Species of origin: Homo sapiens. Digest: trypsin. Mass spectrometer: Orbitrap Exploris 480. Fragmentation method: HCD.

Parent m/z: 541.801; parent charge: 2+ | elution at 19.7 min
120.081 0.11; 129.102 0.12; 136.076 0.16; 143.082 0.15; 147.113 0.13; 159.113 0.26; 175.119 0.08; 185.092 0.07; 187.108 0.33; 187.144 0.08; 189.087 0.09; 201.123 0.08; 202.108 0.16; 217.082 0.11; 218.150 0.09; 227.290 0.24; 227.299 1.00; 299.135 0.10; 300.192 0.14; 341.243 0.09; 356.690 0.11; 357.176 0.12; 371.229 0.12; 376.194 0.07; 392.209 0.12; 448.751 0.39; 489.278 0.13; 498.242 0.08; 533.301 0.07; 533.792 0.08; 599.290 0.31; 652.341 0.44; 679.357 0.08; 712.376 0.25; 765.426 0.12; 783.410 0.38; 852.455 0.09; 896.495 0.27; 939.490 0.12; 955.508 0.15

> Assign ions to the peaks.
| m/z | ion |
|---|---|
| 159.113 | a(2) |
| 175.119 | y(1) |
| 187.108 | b(2) |
| 300.192 | b(3) |
| 356.690 | y(6)(2+) |
| 371.229 | b(4) |
| 392.209 | y(7)(2+) |
| 448.751 | y(8)(2+) |
| 489.278 | y(9)-H2O(2+) |
| 498.242 | y(4) |
| 599.290 | y(5) |
| 712.376 | y(6) |
| 783.410 | y(7) |
| 896.495 | y(8) |

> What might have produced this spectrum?
#1 SVLALTHEGR - 0.99